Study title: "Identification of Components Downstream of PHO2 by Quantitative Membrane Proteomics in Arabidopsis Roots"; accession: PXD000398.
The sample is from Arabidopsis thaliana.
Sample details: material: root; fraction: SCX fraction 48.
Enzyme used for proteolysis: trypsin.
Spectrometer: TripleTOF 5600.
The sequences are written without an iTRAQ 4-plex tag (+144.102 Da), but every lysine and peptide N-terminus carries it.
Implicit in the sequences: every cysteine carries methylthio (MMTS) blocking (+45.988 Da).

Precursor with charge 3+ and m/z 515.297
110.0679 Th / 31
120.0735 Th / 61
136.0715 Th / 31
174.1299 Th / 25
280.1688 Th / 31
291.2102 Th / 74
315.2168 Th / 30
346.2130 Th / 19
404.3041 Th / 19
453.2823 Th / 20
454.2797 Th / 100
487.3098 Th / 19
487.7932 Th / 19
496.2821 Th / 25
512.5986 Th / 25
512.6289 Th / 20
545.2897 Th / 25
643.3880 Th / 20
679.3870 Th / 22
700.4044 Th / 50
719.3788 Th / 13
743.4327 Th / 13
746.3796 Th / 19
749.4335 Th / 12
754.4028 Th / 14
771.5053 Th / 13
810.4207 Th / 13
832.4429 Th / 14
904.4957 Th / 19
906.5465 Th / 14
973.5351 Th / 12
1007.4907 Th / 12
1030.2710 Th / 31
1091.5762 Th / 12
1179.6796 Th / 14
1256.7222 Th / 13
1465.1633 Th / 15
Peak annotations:
291.2102 → y1
454.2797 → y2
315.2168 → b2
643.3880 → b6
700.4044 → b7
904.4957 → b9
679.3870 → y5-H2O
973.5351 → b10-H2O
Top hit: GLLGTGGFGSVYK
Match probability: 99%
Alternatives: none
Mods: only the fixed ones; Theoretical neutral mass: 1542.8650 Da; Matched intensity: 36%; Cleavages seen: 6 of 12; Neutral mass: 1542.869 Da; Residues the ladder does not order: G1-L2, L3-G6, F8-G9, S10-V11